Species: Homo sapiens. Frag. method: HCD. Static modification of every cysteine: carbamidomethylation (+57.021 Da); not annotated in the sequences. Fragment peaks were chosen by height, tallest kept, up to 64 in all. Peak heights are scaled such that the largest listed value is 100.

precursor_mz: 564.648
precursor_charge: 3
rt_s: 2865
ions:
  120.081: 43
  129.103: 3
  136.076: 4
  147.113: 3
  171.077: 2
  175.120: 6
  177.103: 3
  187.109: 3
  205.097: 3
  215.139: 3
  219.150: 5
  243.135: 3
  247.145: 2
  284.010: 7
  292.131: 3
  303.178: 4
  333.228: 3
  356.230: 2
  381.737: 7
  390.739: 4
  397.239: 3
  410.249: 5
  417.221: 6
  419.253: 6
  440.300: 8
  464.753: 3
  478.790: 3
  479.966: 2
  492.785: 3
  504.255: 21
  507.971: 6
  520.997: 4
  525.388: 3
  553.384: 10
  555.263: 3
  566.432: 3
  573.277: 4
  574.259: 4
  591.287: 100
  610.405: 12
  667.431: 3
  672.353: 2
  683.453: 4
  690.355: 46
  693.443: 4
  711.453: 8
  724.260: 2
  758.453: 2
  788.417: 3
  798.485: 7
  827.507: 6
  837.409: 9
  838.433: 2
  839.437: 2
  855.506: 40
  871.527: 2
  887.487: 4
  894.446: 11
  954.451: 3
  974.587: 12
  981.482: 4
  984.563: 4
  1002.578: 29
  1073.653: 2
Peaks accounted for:
  175.120 y1 +R
  303.178 y2 +Q
  417.221 y3 +N
  504.255 y4 +S
  591.287 y5 +S
  690.355 y6 +V
  894.446 y8 +GF
  981.482 y9 +S
  440.300 b4
  553.384 b5 +L
  610.405 b6 +G
  711.453 b7 +T
  356.230 b7^2
  798.485 b8 +S
  855.506 b9 +G
  1002.578 b10 +F
  573.277 y5-H2O
  574.259 y5-NH3
  693.443 b7-H2O
  390.739 b8-H2O^2
  419.253 b9-H2O^2
  984.563 b10-H2O
  492.785 b10-H2O^2
  525.388 a5
  827.507 a9
  974.587 a10
  177.103 int(GF-CO)
  187.109 int(VS)
  205.097 int(GF)
  219.150 int(FV-CO)
  247.145 int(FV)
  292.131 int(SGF)
  120.081 imm F
Ranked matches: {"RLGLLGTSGFVSSNQR": "near certain, 99%"}
Protein: Protein Smaug homolog 1 (SAMD4A, Q9UPU9)
Position in protein: 610-625
Order taken from the database: R1-L4